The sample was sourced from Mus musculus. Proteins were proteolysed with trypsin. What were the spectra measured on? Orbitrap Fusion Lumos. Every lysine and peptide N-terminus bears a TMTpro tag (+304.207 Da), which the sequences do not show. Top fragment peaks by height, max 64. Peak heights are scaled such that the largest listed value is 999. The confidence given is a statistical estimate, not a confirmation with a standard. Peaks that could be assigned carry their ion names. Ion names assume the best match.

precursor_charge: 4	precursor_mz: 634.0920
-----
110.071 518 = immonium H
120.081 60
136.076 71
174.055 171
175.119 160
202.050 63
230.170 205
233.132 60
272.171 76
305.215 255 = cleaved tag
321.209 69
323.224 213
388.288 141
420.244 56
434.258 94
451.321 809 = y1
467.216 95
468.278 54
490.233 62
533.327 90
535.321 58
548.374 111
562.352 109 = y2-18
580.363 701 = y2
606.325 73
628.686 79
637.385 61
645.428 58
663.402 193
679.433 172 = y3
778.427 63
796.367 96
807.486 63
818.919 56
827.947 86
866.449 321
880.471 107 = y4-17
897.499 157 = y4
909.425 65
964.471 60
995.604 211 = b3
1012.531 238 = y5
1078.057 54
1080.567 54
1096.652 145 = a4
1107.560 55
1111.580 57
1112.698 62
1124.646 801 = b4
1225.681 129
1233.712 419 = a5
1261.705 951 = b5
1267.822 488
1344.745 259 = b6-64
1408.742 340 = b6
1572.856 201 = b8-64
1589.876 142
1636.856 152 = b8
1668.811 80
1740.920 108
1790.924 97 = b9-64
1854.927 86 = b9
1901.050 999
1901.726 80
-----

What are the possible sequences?
KEEEHM[Oxidation]IDW[Dioxidation]VEK
Probability: 90%

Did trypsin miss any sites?
The enzyme failed to cut after K1, giving a count of 1.

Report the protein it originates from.
ATP synthase peripheral stalk subunit b, mitochondrial (Atp5pb, Q9CQQ7), residues 210 to 221.

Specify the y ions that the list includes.
y1, y2, y3, y4 and y5.